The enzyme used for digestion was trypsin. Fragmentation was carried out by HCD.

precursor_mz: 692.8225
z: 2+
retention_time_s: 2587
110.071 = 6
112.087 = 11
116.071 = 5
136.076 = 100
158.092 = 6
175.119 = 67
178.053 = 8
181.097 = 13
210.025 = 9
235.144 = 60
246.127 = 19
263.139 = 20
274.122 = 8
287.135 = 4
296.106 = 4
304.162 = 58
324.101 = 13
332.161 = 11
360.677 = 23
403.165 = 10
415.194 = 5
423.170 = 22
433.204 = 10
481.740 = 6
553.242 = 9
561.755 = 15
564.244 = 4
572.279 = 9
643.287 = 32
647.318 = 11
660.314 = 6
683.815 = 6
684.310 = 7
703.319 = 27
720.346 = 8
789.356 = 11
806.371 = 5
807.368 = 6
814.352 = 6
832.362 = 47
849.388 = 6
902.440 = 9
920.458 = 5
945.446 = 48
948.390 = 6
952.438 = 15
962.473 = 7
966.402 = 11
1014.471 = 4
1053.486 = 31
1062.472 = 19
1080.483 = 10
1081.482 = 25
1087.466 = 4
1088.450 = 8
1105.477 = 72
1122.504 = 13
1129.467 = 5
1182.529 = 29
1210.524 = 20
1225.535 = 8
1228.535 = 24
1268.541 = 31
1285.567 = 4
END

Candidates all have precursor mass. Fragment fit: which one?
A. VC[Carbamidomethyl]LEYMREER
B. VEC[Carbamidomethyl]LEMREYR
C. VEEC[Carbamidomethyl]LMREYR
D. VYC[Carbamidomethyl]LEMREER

Answer: D
Totals of matched b and y ions: 10 for A, 4 for B, 4 for C and 17 for D.

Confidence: near certain, 99%
Peak assignments:
175.12 → y1
304.16 → y2
433.20 → y3
720.35 → y5
360.68 → y5^2
849.39 → y6
962.47 → y7
481.74 → y7^2
1122.50 → y8
561.76 → y8^2
1285.57 → y9
643.29 → y9^2
263.14 → b2
423.17 → b3
952.44 → b7
1081.48 → b8
1210.52 → b9
158.09 → y1-NH3
287.14 → y2-NH3
415.19 → y3-H2O
572.28 → y4-NH3
703.32 → y5-NH3
832.36 → y6-NH3
945.45 → y7-NH3
1105.48 → y8-NH3
553.24 → y8-NH3^2
1268.54 → y9-NH3
235.14 → a2
1053.49 → a8
1182.53 → a9
683.82 → precursor-H2O^2
684.31 → precursor-NH3^2
246.13 → C[Carbamidomethyl]L-CO internal
274.12 → C[Carbamidomethyl]L internal
296.11 → YC[Carbamidomethyl]-CO internal
324.10 → YC[Carbamidomethyl] internal
403.17 → C[Carbamidomethyl]LE internal
112.09 → Imm-R-NH3
136.08 → Imm-Y